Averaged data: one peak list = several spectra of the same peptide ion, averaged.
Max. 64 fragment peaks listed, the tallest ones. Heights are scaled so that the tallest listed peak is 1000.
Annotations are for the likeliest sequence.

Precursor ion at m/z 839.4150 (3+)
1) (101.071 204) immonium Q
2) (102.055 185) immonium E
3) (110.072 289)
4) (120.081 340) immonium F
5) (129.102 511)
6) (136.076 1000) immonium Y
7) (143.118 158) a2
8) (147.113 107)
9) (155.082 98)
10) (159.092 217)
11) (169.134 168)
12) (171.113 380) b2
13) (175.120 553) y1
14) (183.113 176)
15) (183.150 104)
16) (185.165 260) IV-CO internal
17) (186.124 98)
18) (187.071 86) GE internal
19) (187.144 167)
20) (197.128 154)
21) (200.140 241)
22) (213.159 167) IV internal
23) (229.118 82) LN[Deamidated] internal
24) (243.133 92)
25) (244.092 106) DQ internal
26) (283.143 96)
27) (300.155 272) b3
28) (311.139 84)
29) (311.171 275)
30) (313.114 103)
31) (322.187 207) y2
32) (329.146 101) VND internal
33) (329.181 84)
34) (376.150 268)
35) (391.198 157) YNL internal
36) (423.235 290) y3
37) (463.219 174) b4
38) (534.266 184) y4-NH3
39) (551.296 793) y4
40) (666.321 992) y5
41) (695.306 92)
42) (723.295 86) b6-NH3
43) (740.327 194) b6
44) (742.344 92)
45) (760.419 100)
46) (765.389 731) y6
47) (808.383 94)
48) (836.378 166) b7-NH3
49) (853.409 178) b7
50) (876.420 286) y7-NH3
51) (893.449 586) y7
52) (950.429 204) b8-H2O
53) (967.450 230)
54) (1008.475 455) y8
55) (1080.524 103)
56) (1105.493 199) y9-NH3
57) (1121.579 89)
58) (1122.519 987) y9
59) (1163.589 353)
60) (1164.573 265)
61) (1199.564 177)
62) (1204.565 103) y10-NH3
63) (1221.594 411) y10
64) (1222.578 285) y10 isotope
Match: IGEYYNLN[Deamidated]LTIVNDQVDQTFR [95%]
Chemical formula: C112H170N28O38
Theoretical neutral mass: 2515.2231 Da
Bonds covered: 15 of 20
Taxon: Escherichia coli
Residues the ladder does not order: I1-G2, Y5-N6, N8-I11

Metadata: This one is from Escherichia coli. Fragmentation = HCD.